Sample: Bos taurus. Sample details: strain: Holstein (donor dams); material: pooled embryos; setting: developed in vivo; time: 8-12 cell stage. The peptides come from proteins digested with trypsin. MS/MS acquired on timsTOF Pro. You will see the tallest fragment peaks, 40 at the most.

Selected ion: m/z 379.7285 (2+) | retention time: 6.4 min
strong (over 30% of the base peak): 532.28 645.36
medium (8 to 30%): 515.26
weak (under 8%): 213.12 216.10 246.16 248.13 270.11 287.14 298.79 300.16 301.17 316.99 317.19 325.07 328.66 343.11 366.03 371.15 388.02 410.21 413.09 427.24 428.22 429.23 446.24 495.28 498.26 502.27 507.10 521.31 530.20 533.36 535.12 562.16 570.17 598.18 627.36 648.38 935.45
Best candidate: LLSQAAR
Confidence in the match: confident
PTMs: none; Formula: C32H59N11O10; Theoretical neutral mass: 757.4446 Da; Precursor error: -2.9 ppm; Explained intensity: 68%; Backbone bonds with an ion: 4 of 6; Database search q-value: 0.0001
Fragment assignments: y2 246.16; y3 317.19; y4-H2O 427.24; y4-NH3 428.22; y5-NH3 515.26; y5 532.28; y6-H2O 627.36; y6 645.36